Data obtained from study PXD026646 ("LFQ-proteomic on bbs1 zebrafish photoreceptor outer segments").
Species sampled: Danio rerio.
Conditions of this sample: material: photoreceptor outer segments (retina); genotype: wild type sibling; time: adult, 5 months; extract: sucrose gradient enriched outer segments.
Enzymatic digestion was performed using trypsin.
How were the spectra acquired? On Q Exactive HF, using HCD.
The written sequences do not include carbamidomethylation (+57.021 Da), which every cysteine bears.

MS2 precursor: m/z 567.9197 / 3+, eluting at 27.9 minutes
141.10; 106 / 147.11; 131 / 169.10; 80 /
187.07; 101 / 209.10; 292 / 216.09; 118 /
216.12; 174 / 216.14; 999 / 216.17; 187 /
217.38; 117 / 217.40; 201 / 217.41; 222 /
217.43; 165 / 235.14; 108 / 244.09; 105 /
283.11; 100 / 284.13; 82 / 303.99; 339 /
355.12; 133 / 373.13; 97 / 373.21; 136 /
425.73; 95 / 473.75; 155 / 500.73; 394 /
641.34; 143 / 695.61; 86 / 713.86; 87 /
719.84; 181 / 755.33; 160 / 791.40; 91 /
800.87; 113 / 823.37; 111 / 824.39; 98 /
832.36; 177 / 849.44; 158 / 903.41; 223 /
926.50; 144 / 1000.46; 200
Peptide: EDQESLPADENTPEK
Probability: 90%
Mods: none | Error: -0.3 ppm | Matched intensity: 24% | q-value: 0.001 | Source protein: Recoverin (rcvrn2, Q6PC38) | Taxon: Danio rerio | Order not shown by the fragments: E1-Q3, E4-L6, D9-T12, P13-E14
Peak identities:
141.10; 106 unknown / 147.11; 131 y1 / 169.10; 80 unknown /
187.07; 101 unknown / 209.10; 292 unknown / 216.09; 118 unknown /
216.12; 174 unknown / 216.14; 999 unknown / 216.17; 187 unknown /
217.38; 117 unknown / 217.40; 201 unknown / 217.41; 222 unknown /
217.43; 165 unknown / 235.14; 108 unknown / 244.09; 105 unknown /
283.11; 100 unknown / 284.13; 82 int. PAD / 303.99; 339 unknown /
355.12; 133 b3-H2O / 373.13; 97 b3 / 373.21; 136 y3 /
425.73; 95 unknown / 473.75; 155 unknown / 500.73; 394 y9 2+ /
641.34; 143 unknown / 695.61; 86 unknown / 713.86; 87 unknown /
719.84; 181 unknown / 755.33; 160 unknown / 791.40; 91 unknown /
800.87; 113 unknown / 823.37; 111 unknown / 824.39; 98 unknown /
832.36; 177 y7 / 849.44; 158 unknown / 903.41; 223 y8 /
926.50; 144 unknown / 1000.46; 200 y9